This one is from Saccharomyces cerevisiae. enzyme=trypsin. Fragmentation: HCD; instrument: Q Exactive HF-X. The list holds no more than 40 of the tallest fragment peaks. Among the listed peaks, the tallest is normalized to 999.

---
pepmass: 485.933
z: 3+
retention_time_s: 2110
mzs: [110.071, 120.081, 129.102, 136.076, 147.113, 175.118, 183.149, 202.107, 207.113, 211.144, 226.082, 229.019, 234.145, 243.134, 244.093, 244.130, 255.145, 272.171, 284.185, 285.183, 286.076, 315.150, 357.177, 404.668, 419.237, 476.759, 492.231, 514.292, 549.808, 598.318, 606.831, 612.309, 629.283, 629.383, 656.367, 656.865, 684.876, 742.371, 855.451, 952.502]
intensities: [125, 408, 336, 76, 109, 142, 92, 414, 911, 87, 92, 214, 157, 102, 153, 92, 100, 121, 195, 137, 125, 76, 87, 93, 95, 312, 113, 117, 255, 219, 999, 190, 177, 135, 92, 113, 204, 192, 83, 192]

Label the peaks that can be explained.
y1 +R: 175.118
y2 +P: 272.171
y3 +F: 419.237
y5 +PL: 629.383
y8 2+ +NRQ: 514.292
y9 2+ +A: 549.808
y10 2+ +N: 606.831
y11 2+ +V: 656.367
y12 2+ +G: 684.876
b3 +SGV: 244.130
y2-NH3: 255.145
y10-NH3 2+: 598.318
imm F: 120.081
y11 2+ iso1: 656.865

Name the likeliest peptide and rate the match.
SGVNANRQPLFPR (confidence 0.99)

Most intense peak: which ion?
m/z 606.831 is due to y10 2+, that is, the last 10 residues (NANRQPLFPR), charge 2+.